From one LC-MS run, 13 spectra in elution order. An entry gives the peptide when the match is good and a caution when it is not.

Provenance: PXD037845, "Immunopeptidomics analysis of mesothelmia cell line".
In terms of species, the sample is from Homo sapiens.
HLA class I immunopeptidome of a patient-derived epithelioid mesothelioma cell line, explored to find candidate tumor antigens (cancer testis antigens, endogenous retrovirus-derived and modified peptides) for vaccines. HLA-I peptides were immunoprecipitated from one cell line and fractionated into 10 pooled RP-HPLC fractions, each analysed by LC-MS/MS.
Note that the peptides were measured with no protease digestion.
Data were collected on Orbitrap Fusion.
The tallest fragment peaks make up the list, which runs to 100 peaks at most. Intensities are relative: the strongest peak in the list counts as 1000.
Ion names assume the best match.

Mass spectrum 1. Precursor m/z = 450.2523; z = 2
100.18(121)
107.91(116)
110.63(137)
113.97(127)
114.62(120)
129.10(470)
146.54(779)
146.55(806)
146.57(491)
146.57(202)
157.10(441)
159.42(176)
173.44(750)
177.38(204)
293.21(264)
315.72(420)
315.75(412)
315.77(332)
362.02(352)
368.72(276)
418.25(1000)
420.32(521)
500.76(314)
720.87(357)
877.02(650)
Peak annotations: no ion series assigned
Assignment: unidentified
Observed mass: 898.490 Da

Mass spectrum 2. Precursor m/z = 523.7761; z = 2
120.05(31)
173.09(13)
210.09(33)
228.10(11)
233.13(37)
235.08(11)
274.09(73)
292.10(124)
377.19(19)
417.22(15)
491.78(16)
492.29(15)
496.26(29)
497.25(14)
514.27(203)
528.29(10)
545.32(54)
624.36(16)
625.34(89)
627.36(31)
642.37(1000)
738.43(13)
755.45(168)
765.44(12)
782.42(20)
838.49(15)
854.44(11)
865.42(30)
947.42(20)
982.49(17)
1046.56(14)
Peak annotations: 642.37 -> y6, 755.45 -> y7, 292.10 -> b3, 625.34 -> y6-NH3, 274.09 -> b3-H2O, 545.32 -> y5, 496.26 -> internal PGNAR, 491.78 -> precursor-CH4SO^2, 838.49 -> y8-CH4SO, 738.43 -> y7-NH3, 228.10 -> b3-CH4SO, 235.08 -> internal SM(ox), 528.29 -> y5-NH3
Assignment: GSM(ox)LPGNARK
Est. probability: 90%
Calculated monoisotopic mass: 1045.5339 Da; Precursor error: +3.6 ppm; Matched intensity: 75%; Bonds covered: 3 of 9; Observed mass: 1045.538 Da

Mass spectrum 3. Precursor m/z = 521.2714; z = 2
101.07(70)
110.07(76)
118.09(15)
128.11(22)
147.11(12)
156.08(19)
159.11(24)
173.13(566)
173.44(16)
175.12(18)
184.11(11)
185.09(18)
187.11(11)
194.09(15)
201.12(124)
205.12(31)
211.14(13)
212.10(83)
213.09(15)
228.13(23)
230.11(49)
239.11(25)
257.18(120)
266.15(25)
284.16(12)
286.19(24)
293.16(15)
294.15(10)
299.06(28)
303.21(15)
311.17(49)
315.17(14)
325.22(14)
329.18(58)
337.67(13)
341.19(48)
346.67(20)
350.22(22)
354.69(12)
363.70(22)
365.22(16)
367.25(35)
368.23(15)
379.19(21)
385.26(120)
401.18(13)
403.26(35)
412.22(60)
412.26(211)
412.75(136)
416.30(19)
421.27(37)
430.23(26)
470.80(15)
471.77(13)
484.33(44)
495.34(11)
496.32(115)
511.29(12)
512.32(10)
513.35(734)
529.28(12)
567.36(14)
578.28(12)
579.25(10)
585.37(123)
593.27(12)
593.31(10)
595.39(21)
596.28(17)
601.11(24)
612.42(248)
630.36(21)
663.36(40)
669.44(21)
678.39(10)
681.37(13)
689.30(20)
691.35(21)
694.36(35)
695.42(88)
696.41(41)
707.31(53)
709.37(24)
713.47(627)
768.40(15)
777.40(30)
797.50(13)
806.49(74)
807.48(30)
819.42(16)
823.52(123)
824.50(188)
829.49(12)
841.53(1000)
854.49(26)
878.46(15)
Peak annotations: 110.07 -> imm(H), 205.12 -> y2, 239.11 -> b2, 709.37 -> b6, 691.35 -> b6-H2O, 346.67 -> b6-NH3^2, 596.28 -> b5, 819.42 -> b7-H2O, 118.09 -> y1, 315.17 -> y3-H2O, 681.37 -> a6, 578.28 -> b5-H2O, 187.11 -> y2-H2O, 579.25 -> b5-NH3
Assignment: HTKDNLQSV
Est. probability: 90%
Calculated monoisotopic mass: 1040.5251 Da; Precursor error: +3.0 ppm; Matched intensity: 5%; Bonds covered: 5 of 8; Observed mass: 1040.528 Da
Probable second peptide in the scan: TVQTVPLRK, charge 2, m/z 521.33; its peaks: 147.11 -> y1, 201.12 -> b2, 303.21 -> y2, 329.18 -> b3, 416.30 -> y3, 430.23 -> b4, 513.35 -> y4, 612.42 -> y5, 841.53 -> y7

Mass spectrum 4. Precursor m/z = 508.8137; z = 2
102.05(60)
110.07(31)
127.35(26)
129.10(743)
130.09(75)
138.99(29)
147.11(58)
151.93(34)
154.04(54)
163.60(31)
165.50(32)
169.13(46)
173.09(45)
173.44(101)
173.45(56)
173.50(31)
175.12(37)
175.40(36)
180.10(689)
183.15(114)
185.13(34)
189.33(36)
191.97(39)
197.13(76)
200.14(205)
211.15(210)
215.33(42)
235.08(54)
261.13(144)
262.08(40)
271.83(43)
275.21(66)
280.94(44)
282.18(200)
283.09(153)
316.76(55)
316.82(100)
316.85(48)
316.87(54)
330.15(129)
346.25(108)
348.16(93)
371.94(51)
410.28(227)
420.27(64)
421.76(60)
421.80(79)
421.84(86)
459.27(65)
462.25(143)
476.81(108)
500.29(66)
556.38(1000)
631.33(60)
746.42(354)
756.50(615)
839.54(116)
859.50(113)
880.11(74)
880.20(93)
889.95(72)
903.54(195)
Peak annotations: 556.38 -> y5, 129.10 -> y1-H2O, 756.50 -> y7, 410.28 -> internal PIAK, 282.18 -> internal PIA, 903.54 -> y8, 261.13 -> b2, 330.15 -> b3-H2O, 839.54 -> y8-CH4SO, 476.81 -> precursor-CH4SO^2, 346.25 -> y3, 348.16 -> b3, 197.13 -> b2-CH4SO, 130.09 -> y1-NH3, 275.21 -> y2, 147.11 -> y1
Assignment: LM(ox)SLPIAKK
Est. probability: 99%
Calculated monoisotopic mass: 1015.6100 Da; Precursor error: +2.8 ppm; Matched intensity: 50%; Bonds covered: 7 of 8; Observed mass: 1015.613 Da

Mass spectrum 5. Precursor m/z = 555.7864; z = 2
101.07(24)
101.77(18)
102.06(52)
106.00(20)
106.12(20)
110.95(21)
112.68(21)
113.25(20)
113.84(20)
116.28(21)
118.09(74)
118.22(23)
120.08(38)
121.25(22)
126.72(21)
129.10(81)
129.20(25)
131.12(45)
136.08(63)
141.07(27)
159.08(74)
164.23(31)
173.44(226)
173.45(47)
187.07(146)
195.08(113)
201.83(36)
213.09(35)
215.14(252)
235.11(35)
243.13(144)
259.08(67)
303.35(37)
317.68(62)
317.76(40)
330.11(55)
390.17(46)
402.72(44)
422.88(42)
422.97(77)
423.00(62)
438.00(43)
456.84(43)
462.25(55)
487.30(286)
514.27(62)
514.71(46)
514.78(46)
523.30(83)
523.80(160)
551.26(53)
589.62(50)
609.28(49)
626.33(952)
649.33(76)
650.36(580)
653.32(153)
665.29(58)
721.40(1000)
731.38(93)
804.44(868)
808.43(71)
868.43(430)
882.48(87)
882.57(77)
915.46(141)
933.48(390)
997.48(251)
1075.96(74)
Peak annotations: 721.40 -> y6, 804.44 -> y7-CH4SO, 650.36 -> y5, 868.43 -> y7, 933.48 -> y8-CH4SO, 487.30 -> y4, 215.14 -> a2, 997.48 -> y8, 243.13 -> b2, 136.08 -> imm(Y), 462.25 -> internal AYAR, 102.06 -> imm(E), 390.17 -> b3, 101.07 -> imm(Q)
Assignment: IEM(ox)AYARQI
Est. probability: 99%
Calculated monoisotopic mass: 1109.5539 Da; Precursor error: +3.9 ppm; Matched intensity: 52%; Bonds covered: 5 of 8; Observed mass: 1109.558 Da

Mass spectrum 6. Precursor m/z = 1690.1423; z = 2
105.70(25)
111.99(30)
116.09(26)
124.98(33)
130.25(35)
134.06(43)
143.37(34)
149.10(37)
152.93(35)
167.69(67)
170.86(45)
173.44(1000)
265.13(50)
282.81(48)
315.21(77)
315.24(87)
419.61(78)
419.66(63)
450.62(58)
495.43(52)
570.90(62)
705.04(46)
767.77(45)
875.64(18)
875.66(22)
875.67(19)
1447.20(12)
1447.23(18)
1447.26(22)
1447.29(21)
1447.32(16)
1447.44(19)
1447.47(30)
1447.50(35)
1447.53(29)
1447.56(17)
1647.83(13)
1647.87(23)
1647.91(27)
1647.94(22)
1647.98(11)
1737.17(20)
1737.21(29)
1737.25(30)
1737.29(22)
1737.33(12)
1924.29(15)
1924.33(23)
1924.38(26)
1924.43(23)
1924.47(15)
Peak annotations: no ion series assigned
Assignment: unknown
Observed mass: 3378.270 Da

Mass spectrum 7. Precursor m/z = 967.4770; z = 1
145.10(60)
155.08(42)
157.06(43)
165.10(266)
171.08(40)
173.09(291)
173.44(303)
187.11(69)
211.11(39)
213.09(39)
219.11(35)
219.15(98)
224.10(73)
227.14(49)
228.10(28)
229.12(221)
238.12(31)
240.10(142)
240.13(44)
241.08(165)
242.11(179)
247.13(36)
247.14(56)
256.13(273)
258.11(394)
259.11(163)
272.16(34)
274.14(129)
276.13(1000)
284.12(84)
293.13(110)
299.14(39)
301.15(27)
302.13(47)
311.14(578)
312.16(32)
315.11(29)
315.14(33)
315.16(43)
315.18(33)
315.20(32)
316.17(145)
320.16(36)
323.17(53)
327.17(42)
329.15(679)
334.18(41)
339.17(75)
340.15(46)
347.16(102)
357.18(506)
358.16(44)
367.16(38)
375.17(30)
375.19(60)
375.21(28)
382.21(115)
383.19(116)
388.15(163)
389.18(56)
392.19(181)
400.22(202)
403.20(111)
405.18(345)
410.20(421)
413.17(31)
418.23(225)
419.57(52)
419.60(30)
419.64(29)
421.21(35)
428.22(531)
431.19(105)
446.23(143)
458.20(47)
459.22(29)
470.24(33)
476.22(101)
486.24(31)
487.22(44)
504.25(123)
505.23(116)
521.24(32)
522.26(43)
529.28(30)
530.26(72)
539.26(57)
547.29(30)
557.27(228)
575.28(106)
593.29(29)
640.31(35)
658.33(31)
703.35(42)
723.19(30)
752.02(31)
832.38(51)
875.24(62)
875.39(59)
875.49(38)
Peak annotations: 329.15 -> b4-H2O, 428.22 -> b5-H2O, 357.18 -> y3-H2O, 405.18 -> internal FQE, 173.09 -> b2, 256.13 -> internal SSV-H2O, 418.23 -> a5, 229.12 -> y2-H2O, 316.17 -> internal SVF-H2O, 446.23 -> b5, 274.14 -> internal SSV, 504.25 -> y4-H2O, 505.23 -> y4-NH3, 575.28 -> b6-H2O, 347.16 -> b4, 375.19 -> y3, 145.10 -> a2, 832.38 -> b8-H2O, 522.26 -> y4, 703.35 -> b7-H2O, 334.18 -> internal SVF, 247.13 -> y2, 421.21 -> internal SSVF, 593.29 -> b6
Assignment: ATSSVFQEV
Est. probability: 99%
Calculated monoisotopic mass: 966.4658 Da; Precursor error: +4.0 ppm; Matched intensity: 37%; Bonds covered: 5 of 8; Observed mass: 966.470 Da

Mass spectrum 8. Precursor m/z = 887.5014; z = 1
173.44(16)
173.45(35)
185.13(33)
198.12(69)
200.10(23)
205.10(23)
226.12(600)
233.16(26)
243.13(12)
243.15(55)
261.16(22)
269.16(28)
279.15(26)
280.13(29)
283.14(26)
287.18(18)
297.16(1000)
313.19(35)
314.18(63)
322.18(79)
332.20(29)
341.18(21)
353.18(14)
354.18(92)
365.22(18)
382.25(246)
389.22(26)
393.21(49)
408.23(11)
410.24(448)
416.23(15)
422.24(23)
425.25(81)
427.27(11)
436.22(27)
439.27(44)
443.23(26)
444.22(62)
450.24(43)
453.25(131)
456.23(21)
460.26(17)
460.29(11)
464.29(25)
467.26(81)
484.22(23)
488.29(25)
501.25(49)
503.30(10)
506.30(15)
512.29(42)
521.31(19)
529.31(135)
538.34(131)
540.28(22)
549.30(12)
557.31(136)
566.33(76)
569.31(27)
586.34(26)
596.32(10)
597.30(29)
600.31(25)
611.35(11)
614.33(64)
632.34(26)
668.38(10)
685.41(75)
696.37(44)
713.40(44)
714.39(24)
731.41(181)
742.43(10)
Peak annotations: 731.41 -> y7, 453.25 -> b5, 538.34 -> a6, 425.25 -> a5, 322.18 -> y3, 566.33 -> b6, 685.41 -> a7, 696.37 -> b7-NH3, 713.40 -> b7, 436.22 -> b5-NH3, 714.39 -> y7-NH3, 506.30 -> y5, 549.30 -> b6-NH3
Assignment: GVPQALFGV
Est. probability: 90%
Calculated monoisotopic mass: 886.4913 Da; Precursor error: +3.2 ppm; Matched intensity: 18%; Bonds covered: 5 of 8; Observed mass: 886.494 Da

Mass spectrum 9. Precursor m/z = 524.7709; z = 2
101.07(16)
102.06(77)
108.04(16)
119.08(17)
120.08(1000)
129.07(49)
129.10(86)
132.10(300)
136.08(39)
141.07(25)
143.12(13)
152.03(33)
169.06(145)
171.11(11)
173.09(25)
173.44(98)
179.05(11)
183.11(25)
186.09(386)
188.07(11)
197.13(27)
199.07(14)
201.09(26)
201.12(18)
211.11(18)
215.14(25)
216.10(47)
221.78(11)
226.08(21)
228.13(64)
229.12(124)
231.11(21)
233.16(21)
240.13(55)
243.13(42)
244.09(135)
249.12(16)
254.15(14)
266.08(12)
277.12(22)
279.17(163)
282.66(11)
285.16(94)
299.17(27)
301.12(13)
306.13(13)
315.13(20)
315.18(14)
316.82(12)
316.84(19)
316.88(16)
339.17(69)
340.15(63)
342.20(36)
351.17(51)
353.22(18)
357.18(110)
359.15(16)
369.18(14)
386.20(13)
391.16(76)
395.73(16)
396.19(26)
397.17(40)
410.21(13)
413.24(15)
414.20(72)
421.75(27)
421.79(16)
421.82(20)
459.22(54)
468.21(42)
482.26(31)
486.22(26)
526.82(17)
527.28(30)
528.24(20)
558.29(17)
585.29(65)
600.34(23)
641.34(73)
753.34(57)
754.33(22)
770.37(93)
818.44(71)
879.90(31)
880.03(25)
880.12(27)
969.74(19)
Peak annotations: 120.08 -> imm(F), 186.09 -> b2, 132.10 -> y1, 279.17 -> y2, 169.06 -> b2-NH3, 244.09 -> internal NE, 229.12 -> internal VE, 357.18 -> internal QVE, 285.16 -> b3, 770.37 -> b7, 102.06 -> imm(E), 391.16 -> internal NEF, 414.20 -> b4, 339.17 -> internal QVE-H2O, 228.13 -> internal QV, 753.34 -> b7-NH3, 216.10 -> internal NE-CO, 243.13 -> internal EL, 397.17 -> b4-NH3, 342.20 -> internal VEL, 527.28 -> b5, 396.19 -> b4-H2O, 215.14 -> internal EL-CO, 277.12 -> internal EF, 226.08 -> internal NE-H2O, 201.12 -> internal VE-CO, 211.11 -> internal VE-H2O, 101.07 -> imm(Q), 249.12 -> internal EF-CO, 386.20 -> a4
Assignment: GQVELNEFL
Est. probability: 99%
Calculated monoisotopic mass: 1047.5237 Da; Precursor error: +3.4 ppm; Matched intensity: 67%; Bonds covered: 6 of 8; Observed mass: 1047.527 Da

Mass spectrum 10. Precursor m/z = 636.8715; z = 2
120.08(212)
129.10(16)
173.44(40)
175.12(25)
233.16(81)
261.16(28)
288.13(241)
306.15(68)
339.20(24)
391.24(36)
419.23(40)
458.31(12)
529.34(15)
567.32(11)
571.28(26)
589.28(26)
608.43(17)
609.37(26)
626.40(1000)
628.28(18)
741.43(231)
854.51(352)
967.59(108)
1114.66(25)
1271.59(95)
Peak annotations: no ion series assigned
Assignment: unidentified
Observed mass: 1271.728 Da

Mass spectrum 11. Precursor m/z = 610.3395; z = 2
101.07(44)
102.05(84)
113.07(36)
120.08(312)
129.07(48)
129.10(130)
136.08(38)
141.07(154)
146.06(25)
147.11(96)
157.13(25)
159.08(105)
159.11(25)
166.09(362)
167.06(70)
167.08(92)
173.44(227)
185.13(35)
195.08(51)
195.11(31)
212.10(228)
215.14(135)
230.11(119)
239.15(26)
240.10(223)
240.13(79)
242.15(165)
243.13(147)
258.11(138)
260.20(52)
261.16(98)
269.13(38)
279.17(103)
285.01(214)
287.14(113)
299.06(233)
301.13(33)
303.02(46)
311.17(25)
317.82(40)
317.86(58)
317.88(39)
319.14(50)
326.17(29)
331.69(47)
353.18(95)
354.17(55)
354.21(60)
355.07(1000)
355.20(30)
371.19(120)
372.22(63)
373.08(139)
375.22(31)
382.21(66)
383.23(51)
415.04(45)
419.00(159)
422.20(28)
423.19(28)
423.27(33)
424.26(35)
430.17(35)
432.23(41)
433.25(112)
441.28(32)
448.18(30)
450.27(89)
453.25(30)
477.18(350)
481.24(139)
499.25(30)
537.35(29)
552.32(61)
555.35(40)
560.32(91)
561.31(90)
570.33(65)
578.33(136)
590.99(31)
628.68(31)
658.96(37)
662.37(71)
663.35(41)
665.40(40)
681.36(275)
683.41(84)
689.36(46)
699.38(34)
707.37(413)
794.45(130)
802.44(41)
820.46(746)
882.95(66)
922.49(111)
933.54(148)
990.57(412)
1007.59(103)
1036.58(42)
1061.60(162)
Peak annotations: no ion series assigned
Assignment: no reliable match
Observed mass: 1218.664 Da

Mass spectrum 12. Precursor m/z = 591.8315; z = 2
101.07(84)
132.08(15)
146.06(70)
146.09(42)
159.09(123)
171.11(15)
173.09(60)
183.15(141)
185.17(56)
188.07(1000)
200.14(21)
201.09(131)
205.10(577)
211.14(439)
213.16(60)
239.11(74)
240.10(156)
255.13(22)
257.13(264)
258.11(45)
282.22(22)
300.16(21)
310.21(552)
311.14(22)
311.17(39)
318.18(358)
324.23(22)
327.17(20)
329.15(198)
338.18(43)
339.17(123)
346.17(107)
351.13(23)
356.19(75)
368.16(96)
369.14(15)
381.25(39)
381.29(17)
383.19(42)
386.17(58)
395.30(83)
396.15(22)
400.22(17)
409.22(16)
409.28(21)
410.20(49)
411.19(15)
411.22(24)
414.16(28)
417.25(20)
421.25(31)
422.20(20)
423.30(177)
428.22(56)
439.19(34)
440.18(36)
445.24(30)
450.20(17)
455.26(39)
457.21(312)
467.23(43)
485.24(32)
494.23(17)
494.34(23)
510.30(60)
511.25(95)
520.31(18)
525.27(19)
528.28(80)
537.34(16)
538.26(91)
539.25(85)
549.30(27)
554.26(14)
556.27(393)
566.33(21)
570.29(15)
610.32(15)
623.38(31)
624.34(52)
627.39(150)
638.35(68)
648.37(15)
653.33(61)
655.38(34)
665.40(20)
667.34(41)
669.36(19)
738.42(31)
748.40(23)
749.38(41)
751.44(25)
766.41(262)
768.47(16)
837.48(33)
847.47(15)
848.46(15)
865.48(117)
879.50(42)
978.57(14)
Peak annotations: 205.10 -> y1, 310.21 -> internal VPL, 556.27 -> b5, 318.18 -> y2, 457.21 -> b4, 766.41 -> b7, 329.15 -> b3, 423.30 -> internal PLVL, 627.39 -> y5, 201.09 -> b2, 159.09 -> imm(W), 865.48 -> b8, 368.16 -> internal EQQ-H2O, 538.26 -> b5-H2O, 539.25 -> b5-NH3, 101.07 -> imm(Q), 528.28 -> a5, 356.19 -> internal QQV, 653.33 -> b6, 173.09 -> a2, 386.17 -> internal EQQ, 749.38 -> b7-NH3, 440.18 -> b4-NH3, 439.19 -> b4-H2O, 837.48 -> y7-NH3, 485.24 -> internal EQQV, 738.42 -> a7, 748.40 -> b7-H2O, 311.14 -> b3-H2O, 409.28 -> internal VPLV, 417.25 -> y3, 847.47 -> b8-H2O, 848.46 -> b8-NH3, 978.57 -> b9
Assignment: AEQQVPLVLW
Est. probability: 99%
Calculated monoisotopic mass: 1181.6445 Da; Precursor error: +3.4 ppm; Matched intensity: 51%; Bonds covered: 8 of 9; Observed mass: 1181.648 Da

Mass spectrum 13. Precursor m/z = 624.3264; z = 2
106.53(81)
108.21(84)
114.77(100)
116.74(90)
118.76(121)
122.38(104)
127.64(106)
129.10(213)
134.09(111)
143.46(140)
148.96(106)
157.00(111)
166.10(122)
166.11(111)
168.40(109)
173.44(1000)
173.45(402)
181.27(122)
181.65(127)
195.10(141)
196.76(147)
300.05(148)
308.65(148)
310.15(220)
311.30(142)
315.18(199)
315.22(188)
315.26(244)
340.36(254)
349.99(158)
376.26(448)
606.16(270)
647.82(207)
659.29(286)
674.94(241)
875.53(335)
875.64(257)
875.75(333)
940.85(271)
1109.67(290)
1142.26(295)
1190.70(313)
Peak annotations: no ion series assigned
Assignment: none found
Observed mass: 1246.638 Da